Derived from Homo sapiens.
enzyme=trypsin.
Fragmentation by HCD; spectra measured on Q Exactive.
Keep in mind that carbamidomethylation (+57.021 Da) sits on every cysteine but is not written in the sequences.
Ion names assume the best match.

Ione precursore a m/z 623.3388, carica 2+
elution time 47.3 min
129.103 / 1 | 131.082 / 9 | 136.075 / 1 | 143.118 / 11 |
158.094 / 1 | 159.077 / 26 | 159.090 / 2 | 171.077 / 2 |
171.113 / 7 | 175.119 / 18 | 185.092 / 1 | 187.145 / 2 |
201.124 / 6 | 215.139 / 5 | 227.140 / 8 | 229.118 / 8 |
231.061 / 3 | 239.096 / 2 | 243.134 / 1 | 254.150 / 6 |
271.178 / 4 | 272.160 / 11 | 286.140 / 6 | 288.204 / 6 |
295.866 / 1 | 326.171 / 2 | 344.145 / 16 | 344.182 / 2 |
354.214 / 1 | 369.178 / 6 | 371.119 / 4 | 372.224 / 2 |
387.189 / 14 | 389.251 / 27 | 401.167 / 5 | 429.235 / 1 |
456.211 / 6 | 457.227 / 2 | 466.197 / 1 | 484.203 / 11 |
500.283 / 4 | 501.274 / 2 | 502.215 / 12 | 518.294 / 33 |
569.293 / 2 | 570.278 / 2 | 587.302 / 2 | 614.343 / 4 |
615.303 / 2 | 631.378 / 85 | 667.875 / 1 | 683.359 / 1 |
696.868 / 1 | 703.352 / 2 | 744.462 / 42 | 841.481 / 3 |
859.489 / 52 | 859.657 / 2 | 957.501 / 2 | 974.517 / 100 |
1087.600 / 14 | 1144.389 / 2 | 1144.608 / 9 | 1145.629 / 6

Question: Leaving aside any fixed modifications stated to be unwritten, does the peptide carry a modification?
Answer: Nope.

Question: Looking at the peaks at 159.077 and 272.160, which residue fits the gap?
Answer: The spacing comes out at 113.083. That corresponds to leucine or isoleucine (L/I), residue mass 113.084.

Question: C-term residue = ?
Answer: Arginine, written R.

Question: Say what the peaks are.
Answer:
175.119  y1 +R
288.204  y2 +I
389.251  y3 +T
518.294  y4 +E
631.378  y5 +L
744.462  y6 +I
859.489  y7 +D
974.517  y8 +D
1087.600  y9 +L
159.077  b2 +TG
272.160  b3 +L
387.189  b4 +D
502.215  b5 +D
615.303  b6 +I
158.094  y1-NH3
271.178  y2-NH3
372.224  y3-NH3
500.283  y4-H2O
841.481  y7-H2O
254.150  b3-H2O
369.178  b4-H2O
484.203  b5-H2O
131.082  a2
587.302  a6
143.118  internal GL-CO
171.113  internal GL
187.145  internal TI-CO
201.124  internal LD-CO
215.139  internal TI
229.118  internal LD
231.061  internal DD
243.134  internal LE
286.140  internal GLD
326.171  internal LET-H2O
344.145  internal LDD
344.182  internal LET
401.167  internal GLDD
457.227  internal LDDI

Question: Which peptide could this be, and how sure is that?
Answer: TGLDDILETIR, probability 0.99

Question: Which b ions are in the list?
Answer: b2, b3, b4, b5 and b6.

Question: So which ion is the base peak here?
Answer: The ion y8 gives the peak at m/z 974.517; it corresponds to the last 8 residues (DDILETIR), charge 1+.

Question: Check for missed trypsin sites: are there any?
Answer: No missed cleavages.

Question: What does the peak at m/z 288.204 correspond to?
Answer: The m/z 288.204 peak is y2, meaning the last 2 residues (IR), charge 1+.